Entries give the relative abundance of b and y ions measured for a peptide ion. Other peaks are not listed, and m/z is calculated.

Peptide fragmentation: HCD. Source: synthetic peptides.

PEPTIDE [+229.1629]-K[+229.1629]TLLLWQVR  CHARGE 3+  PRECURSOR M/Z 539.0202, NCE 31
'175.119': 65 y1
'274.187': 4 y2
'294.218': 29 b1²⁺
'344.742': 31 b2²⁺
'351.208': 2 y5²⁺
'401.284': 66 b3²⁺
'402.246': 5 y3
'457.826': 64 b4²⁺
'514.368': 100 b5²⁺
'587.428': 3 b1
'588.325': 24 y4
'607.407': 48 b6²⁺
'671.437': 84 b7²⁺
'688.476': 1 b2
'701.409': 31 y5
'720.971': 30 b8²⁺
'801.560': 2 b3
'814.493': 38 y6
'927.577': 12 y7
'1027.728': 7 b5
'1028.625': 17 y8
'1213.807': 3 b6

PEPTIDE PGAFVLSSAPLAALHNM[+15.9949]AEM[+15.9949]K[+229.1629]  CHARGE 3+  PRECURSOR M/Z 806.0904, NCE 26
'155.081': 7 b2
'226.119': 29 b3
'373.187': 50 b4
'376.276': 7 y1
'472.255': 57 b5
'561.268': 14 y7²⁺
'585.340': 43 b6
'672.372': 14 b7
'723.391': 7 y4
'793.915': 93 y12²⁺
'829.434': 29 y13²⁺
'830.441': 21 b9
'872.950': 50 y14²⁺
'916.466': 100 y15²⁺
'973.008': 100 y16²⁺
'1022.542': 36 y17²⁺
'1096.076': 14 y18²⁺

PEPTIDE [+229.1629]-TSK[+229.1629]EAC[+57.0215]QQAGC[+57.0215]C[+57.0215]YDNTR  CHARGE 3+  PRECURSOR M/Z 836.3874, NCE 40
'175.119': 46 y1
'276.167': 13 y2
'331.218': 18 b1
'390.210': 100 y3
'418.250': 6 b2
'452.779': 45 b4²⁺
'488.297': 24 b5²⁺
'505.237': 15 y4
'568.313': 32 b6²⁺
'632.342': 39 b7²⁺
'668.300': 13 y5
'696.371': 47 b8²⁺
'731.890': 18 b9²⁺
'760.401': 18 b10²⁺
'828.331': 17 y6
'840.416': 6 b11²⁺
'904.550': 6 b4
'975.588': 7 b5
'988.361': 13 y7
'1045.383': 46 y8
'1059.476': 7 b14²⁺
'1088.972': 6 y16²⁺
'1116.420': 50 y9
'1135.618': 6 b6
'1167.022': 9 b16²⁺
'1244.478': 16 y10
'1263.677': 7 b7
'1372.537': 8 y11
'1532.568': 4 y12
'1603.605': 8 y13

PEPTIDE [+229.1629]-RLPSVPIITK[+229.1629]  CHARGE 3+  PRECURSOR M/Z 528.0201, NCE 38
'193.639': 5 b1²⁺
'250.181': 2 b2²⁺
'295.707': 1 y3²⁺
'298.708': 2 b3²⁺
'342.224': 39 b4²⁺
'376.276': 34 y1
'386.271': 7 b1
'391.758': 26 b5²⁺
'400.776': 16 y5²⁺
'440.284': 72 b6²⁺
'477.323': 100 y2
'496.826': 40 b7²⁺
'499.355': 3 b2
'553.368': 13 b8²⁺
'590.407': 91 y3
'603.892': 3 b9²⁺
'683.440': 10 b4
'703.492': 21 y4
'782.509': 23 b5
'800.544': 27 y5
'992.645': 6 b7
'1105.729': 1 b8

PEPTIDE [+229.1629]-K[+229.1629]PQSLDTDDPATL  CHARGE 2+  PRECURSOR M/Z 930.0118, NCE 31
'233.150': 5 y2
'401.239': 8 y4
'516.266': 1 y5
'564.345': 19 b6²⁺
'587.428': 15 b1
'614.869': 3 b7²⁺
'672.382': 21 b8²⁺
'729.896': 100 b9²⁺
'778.422': 13 b10²⁺
'812.539': 1 b3
'813.941': 23 b11²⁺
'864.464': 7 b12²⁺
'899.571': 1 b4
'1012.656': 1 b5
'1127.682': 3 b6
'1272.595': 1 y12
'1343.757': 3 b8
'1458.784': 9 b9